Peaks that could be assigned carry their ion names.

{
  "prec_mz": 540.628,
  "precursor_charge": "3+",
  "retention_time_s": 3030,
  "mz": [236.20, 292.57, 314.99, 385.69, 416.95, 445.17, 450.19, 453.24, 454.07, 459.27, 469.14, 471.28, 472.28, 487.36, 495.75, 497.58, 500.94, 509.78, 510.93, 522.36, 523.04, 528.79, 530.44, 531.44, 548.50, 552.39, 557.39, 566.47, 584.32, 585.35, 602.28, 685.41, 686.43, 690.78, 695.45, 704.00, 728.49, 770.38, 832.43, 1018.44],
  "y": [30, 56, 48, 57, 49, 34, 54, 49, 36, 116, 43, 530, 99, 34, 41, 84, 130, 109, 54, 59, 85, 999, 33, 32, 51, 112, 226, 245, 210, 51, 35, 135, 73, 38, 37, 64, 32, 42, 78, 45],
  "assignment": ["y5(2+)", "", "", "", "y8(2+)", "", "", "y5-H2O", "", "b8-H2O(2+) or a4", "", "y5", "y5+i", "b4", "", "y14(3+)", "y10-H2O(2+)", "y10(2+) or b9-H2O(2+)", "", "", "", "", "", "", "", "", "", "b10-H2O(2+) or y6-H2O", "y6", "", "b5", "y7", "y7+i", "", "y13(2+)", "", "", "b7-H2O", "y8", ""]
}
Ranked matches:
  ETKKN[Deamidated]GEFTIPGIGK (confidence 0.65)
  ETKKN[Deamidated]GEFTIPGLGK (confidence 0.30)
The I/L forms fit the peaks equally well.
Neutral mass: 1618.862 Da

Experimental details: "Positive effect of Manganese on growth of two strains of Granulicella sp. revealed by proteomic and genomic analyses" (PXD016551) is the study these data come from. The sample was obtained from Granulicella sp. Recorded for this sample: strain: 5B5; genome: CP046444; material: cells (cytosolic protein extract); time: day 4 of growth; medium: PSYL5 medium. The protein sample was treated with trypsin for digestion. For these measurements the instrument was LTQ Orbitrap Velos and fragmentation was done by CID. Fragments were measured at unit resolution, so match them within 0.5 m/z.